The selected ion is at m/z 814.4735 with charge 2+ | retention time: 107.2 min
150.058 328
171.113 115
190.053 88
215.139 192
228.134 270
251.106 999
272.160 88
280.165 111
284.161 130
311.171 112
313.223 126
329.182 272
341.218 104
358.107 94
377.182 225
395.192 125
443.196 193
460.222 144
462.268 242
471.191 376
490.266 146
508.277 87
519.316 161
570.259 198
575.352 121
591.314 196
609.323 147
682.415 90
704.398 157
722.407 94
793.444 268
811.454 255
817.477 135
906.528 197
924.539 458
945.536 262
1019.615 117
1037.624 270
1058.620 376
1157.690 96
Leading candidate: EPVSLTLALLLGGLTM (90%)
Modified residues: none
Formula: C74H130N16O22S
Precursor error: +3.6 ppm
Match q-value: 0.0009
Neutral mass: 1626.932 Da
Residues the ladder does not order: E1-A8, L11-L14
Peak labels: y1 (150.058); internal LG (171.113); internal LT (215.139); internal LGG (228.134); y2 (251.106); internal GLT (272.160); internal PVS (284.161); internal GGLT (329.182); internal LLGG (341.218); b4-H2O (395.192); y5-H2O (460.222); b5-H2O (508.277); y6 (591.314); b6-H2O (609.323); y7 (704.398); b7-H2O (722.407); b8-H2O (793.444); b8 (811.454); y8 (817.477); b9-H2O (906.528); b9 (924.539); b10-H2O (1019.615); b10 (1037.624)

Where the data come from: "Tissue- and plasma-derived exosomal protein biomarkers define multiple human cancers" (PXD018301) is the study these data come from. The study's record names Homo sapiens and Mus musculus. Proteins were cut into peptides with trypsin. Tandem mass spectra were obtained by HCD.